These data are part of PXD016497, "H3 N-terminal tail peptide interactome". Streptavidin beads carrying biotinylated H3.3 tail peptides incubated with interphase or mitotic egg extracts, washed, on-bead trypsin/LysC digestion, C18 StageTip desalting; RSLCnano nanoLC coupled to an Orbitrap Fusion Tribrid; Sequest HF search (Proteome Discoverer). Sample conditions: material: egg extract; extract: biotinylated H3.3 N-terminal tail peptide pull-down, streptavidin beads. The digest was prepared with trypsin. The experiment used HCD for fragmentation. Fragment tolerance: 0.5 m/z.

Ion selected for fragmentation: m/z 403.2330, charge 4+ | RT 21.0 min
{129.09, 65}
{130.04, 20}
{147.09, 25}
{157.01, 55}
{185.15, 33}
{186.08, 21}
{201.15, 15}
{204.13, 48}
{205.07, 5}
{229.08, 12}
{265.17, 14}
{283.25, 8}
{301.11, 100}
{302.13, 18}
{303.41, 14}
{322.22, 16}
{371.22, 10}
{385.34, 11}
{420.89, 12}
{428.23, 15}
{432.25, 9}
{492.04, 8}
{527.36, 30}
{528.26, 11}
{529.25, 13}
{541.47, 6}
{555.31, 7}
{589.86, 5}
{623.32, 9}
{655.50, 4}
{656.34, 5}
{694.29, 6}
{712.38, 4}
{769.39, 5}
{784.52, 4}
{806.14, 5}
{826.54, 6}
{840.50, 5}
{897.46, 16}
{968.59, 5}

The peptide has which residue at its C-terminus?
Lysine (K)

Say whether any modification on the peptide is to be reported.
No, there is none to report.

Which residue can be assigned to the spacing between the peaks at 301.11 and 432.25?
For a gap of 131.14, the match is methionine (M), with residue mass 131.04.

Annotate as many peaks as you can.
147.09: y1 | 204.13: y2 | 301.11: y3 | 432.25: y4 | 529.25: y5 | 265.17: y5^2 | 185.15: b2 | 428.23: b4 | 527.36: b5 | 712.38: b7 | 840.50: b8 | 420.89: b8^2 | 541.47: b11^2 | 589.86: b12^2 | 129.09: y1-H2O | 283.25: y3-H2O | 157.01: b3^2 or a2 | 528.26: b5 13C

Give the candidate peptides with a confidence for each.
ALKDVKGQIGAPMPGK 99%

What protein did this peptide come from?
Pyruvate carboxylase (LOC108715122, A0A1L8GCZ4), residues 1103 to 1118 (shared; other genes: 1).